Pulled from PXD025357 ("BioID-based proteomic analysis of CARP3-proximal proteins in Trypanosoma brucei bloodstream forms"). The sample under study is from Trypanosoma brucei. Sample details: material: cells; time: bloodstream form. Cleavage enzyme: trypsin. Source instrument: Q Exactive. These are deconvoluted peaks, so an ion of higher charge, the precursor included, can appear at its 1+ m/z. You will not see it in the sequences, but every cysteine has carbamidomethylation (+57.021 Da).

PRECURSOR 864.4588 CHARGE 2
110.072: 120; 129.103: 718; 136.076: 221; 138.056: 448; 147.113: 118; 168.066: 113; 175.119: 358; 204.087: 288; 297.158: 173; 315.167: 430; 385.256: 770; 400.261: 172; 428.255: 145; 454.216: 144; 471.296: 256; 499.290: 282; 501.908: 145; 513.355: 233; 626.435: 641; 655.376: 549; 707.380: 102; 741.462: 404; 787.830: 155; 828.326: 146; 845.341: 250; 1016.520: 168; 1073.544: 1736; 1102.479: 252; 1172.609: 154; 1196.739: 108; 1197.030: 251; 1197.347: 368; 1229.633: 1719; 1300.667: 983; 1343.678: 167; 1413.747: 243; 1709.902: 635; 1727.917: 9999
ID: KADLAGVGCDDIKPLR
ID confidence: 99%
Error: -0.3 ppm
Intensity explained: 82%
Bonds covered: 11 of 15
Measured neutral mass: 1726.903 Da
Peak annotations:
mz,ion
175.119,y1
297.158,b3-H2O
315.167,b3
385.256,y3
428.255,b4
471.296,a5
499.290,b5
513.355,y4
626.435,y5
655.376,b7
707.380,y13(2+)
741.462,y6
1016.520,y8
1073.544,y9
1102.479,b11
1172.609,y10
1229.633,y11
1300.667,y12
1343.678,b13
1413.747,y13
1727.917,parent